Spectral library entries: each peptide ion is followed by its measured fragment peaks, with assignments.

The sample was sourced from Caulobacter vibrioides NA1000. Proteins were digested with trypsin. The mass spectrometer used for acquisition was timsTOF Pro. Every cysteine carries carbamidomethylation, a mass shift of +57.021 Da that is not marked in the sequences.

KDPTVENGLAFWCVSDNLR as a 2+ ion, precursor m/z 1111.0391
2225.07/74
2220.15/41
2219.96/100
2204.01/18
2203.10/28
1977.95/75 y17
1551.73/4 y13
1321.54/5
1267.60/5 y10
1211.63/4
1196.54/3 y9
1176.60/4
1120.06/4
1117.56/4
1115.51/4
1113.55/12
1107.03/8
1101.53/22
1099.06/3
1093.99/5
1093.56/4
1093.53/14
1092.49/7
1086.09/3
1083.01/4
1080.97/6
1072.53/4
1055.00/4
1054.46/3
1050.97/4
1046.99/5 y18^2
1039.51/4
1025.51/4 b10
1009.54/5
991.44/6
989.48/33 y17^2
985.81/5
980.99/4
974.89/7
972.37/6
971.81/5
961.39/4
959.47/4
954.48/4 b9
953.46/5
953.04/4
949.45/3
943.10/6
942.40/4
939.48/4
938.97/5
902.95/4
901.98/5
896.45/9
880.91/4
880.39/4
865.41/5
863.41/4 y7
842.44/4
841.41/4 b8
828.37/4
824.44/4
785.38/5
785.35/3
782.39/7
764.37/6
759.40/4
755.40/7
703.38/9 y6
687.35/4
686.41/4
670.34/11 b6
656.29/3
642.35/3 a6
641.37/4
604.32/5
604.30/16 y5
600.30/4
599.33/13
597.29/5
596.30/4
542.27/5
541.30/4 b5
524.30/4
509.31/4
501.27/5
497.24/4
496.29/3
487.22/3
470.30/4
454.23/3
452.17/4
442.24/5
402.25/18 y3
396.22/4
388.19/5
383.19/7
344.21/4
334.18/5
298.18/7 int(PTV)
Match probability: 99%

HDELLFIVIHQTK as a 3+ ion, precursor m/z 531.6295
1592.87/31 parent
984.49/3
967.54/9
967.52/17 b8
943.32/3
868.46/26 b7
868.45/12
859.51/4
850.42/4
839.56/3
838.51/10 y7
771.45/3
755.37/100 b6
737.35/3 b6-H2O
727.39/22
725.43/69 y6
708.44/4
705.40/3
688.28/3
667.28/6
660.27/11
642.29/11
642.27/3
626.36/55 y5
617.23/3
610.34/5
610.28/5
608.34/7 y5-H2O
608.30/80 b5
599.34/5
597.34/3
594.29/3
592.35/3
589.30/7
587.20/4
579.32/14
561.32/5
541.23/3
533.28/5
523.21/4
513.28/51 y4
513.22/4
511.67/3
508.26/3
502.19/6
497.25/3
495.22/46 b4
494.30/8
493.29/3 y8^2
481.68/4
481.35/3
480.16/3
479.17/3
478.28/4 int(VIHQ)
477.68/3
477.21/11 b4-H2O
475.29/3
474.23/4
467.66/3
467.23/12 a4
466.19/4
460.23/5
458.64/4
458.15/5
449.25/3
444.24/4
439.23/4
433.67/4
432.20/7
427.67/3
420.27/4
419.76/4 y7^2
417.14/5
415.20/3
400.64/4
395.65/4
392.12/4
385.18/5
383.14/7
382.13/13
380.62/3
379.21/5
376.22/9 y3
367.25/4
367.21/3
365.12/3
364.13/5 b3-H2O
363.22/14 y6^2
360.23/9
359.19/7 y3-NH3
359.18/12
358.16/15 int(DEL)
354.14/5 a3
350.22/4 int(VIH)
313.69/3
313.68/7 y5^2
266.12/8
261.15/3
253.09/18 b2
217.08/5
Match probability: 99%